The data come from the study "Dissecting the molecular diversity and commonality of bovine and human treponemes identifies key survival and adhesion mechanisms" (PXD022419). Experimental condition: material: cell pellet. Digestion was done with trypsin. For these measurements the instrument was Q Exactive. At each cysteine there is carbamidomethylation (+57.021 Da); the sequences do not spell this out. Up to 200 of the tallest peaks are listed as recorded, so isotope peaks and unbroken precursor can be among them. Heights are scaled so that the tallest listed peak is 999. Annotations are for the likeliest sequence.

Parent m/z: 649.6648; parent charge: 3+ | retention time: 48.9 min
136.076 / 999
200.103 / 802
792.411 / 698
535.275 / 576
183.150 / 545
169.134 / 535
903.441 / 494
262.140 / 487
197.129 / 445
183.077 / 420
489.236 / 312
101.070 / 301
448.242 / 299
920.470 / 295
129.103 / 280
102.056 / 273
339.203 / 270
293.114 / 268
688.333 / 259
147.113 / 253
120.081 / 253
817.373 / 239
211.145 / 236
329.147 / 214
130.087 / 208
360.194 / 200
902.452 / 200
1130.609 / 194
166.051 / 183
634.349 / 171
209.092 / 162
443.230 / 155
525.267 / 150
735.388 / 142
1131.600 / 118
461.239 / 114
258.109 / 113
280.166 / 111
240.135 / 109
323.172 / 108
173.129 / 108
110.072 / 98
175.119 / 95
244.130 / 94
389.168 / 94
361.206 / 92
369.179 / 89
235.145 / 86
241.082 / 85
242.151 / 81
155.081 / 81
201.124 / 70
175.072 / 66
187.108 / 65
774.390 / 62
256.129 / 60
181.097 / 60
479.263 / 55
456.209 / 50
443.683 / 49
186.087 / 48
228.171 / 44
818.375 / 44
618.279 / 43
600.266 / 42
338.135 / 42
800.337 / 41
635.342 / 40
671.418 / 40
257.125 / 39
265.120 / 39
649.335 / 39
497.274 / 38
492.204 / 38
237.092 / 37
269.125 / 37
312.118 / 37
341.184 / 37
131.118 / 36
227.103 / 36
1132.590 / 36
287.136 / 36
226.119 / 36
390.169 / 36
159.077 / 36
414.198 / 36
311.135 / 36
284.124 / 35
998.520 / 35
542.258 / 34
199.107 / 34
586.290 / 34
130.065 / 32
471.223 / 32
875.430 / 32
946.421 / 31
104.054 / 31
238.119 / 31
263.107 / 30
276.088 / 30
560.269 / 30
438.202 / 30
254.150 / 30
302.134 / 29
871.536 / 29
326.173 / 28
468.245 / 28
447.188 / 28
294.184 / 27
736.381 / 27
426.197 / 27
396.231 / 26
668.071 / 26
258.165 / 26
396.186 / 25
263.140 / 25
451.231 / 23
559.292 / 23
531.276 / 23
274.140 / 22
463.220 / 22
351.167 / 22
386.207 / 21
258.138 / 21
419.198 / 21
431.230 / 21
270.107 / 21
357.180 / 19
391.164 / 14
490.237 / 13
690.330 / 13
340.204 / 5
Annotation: 147.11 [y(1)+] | 262.14 [y(2)+] | 361.21 [y(3)+] | 448.24 [y(4)+] | 535.28 [y(5)+] | 634.35 [y(6)+] | 735.39 [y(7)+] | 792.41 [y(8)+] | 920.47 [y(9)+] | 1130.61 [y(11)+] | 200.10 [b(2)+] | 329.15 [b(3)+] | 426.20 [b(4)+] | 525.27 [b(5)+] | 688.33 [b(6)+] | 817.37 [b(7)+] | 129.10 [y(1)-H2O+] | 130.09 [y(1)-NH3+] | 244.13 [y(2)-H2O+] | 902.45 [y(9)-H2O+] | 903.44 [y(9)-NH3+] | 183.08 [b(2)-NH3+] | 311.14 [b(3)-H2O+] | 312.12 [b(3)-NH3+] | 497.27 [a(5)+] | 159.08 [GT internal] | 169.13 [PV-CO internal] | 173.13 [TV-CO internal] | 175.07 [SS internal] | 183.15 [PL-CO internal] | 186.09 [QG internal] | 187.11 [VS internal] | 197.13 [PV internal] | 199.11 [EP-CO internal] | 201.12 [TV internal] | 209.09 [EP-H2O internal] | 211.15 [PL internal] | 227.10 [EP internal] | 235.15 [VY-CO internal] | 242.15 [LQ internal] | 256.13 [VSS-H2O internal] | 258.11 [QE internal] | 263.14 [VY internal] | 265.12 [YE-CO internal] | 269.13 [QGT-H2O internal] | 274.14 [VSS internal] | 284.12 [SVD-H2O internal] | 287.14 [QGT internal] | 293.11 [YE internal] | 302.13 [SVD internal] | 326.17 [EPV internal] | 339.20 [PLQ internal] | 360.19 [PVY internal] | 386.21 [QGTV internal] | 389.17 [SSVD internal] | 390.17 [YEP internal] | 468.25 [EPLQ internal] | 489.24 [EPVY internal] | 586.29 [PVYEP internal] | 101.07 [Imm-Q] | 102.06 [Imm-E] | 136.08 [Imm-Y] | 340.20 [PLQ internal 13C] | 490.24 [EPVY internal 13C] | 818.38 [b(7)+ 13C]
Rank 1: AQEPVYEPLQGTVSSVDK
Certainty: very high
Molecular formula: C85H135N21O31
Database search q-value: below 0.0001
Precursor neutral mass: 1945.973 Da
Order not fixed by the main ion series: A1-Q2, P8-L9